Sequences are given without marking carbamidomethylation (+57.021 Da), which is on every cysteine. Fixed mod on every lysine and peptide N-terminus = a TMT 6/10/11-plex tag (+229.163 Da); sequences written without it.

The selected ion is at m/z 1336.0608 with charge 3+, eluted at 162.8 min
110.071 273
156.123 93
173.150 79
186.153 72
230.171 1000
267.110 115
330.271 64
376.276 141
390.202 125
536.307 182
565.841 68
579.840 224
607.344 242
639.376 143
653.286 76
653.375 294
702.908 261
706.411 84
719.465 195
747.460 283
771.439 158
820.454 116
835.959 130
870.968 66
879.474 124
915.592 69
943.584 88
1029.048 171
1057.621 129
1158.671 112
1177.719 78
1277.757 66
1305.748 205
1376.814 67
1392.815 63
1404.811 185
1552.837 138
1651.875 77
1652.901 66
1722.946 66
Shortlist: {"CKPVNTFVHESLADVQAVCSQKNVACK": "99%"}
Modified residues: only the fixed ones
Precursor error: +4.9 ppm
Intensity explained: 88%
Bonds covered: 20 of 26
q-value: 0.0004
Neutral mass: 4005.161 Da
Stretches of unproven order: P3-V4, L12-D14, V15-Q16, A17-V18, S20-Q21
Assignments:
110.071 273 "H immonium"
156.123 93 "?"
173.150 79 "?"
186.153 72 "?"
230.171 1000 "whole tag"
267.110 115 "internal HE"
330.271 64 "?"
376.276 141 "y1"
390.202 125 "b1"
536.307 182 "y2"
565.841 68 "?"
579.840 224 "b6 2+"
607.344 242 "y3"
639.376 143 "?"
653.286 76 "?"
653.375 294 "b7 2+"
702.908 261 "b8 2+"
706.411 84 "y4"
719.465 195 "a2"
747.460 283 "b2"
771.439 158 "b9 2+"
820.454 116 "y5"
835.959 130 "b10 2+"
870.968 66 "b11-NH3 2+"
879.474 124 "b11 2+"
915.592 69 "a4"
943.584 88 "b4"
1029.048 171 "b14 2+"
1057.621 129 "b5"
1158.671 112 "b6"
1177.719 78 "y6"
1277.757 66 "?"
1305.748 205 "b7"
1376.814 67 "a8"
1392.815 63 "y8"
1404.811 185 "b8"
1552.837 138 "y9"
1651.875 77 "?"
1652.901 66 "b10-H2O"
1722.946 66 "y11"

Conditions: The material is from Mus musculus. Recorded for this sample: strain: C3H/10T1/2; material: cell lysate; extract: 4xS1m aptamer RNA pulldown, RNase A eluate. Peptides were generated by digestion with trypsin. Instrument: LTQ Orbitrap Elite, HCD.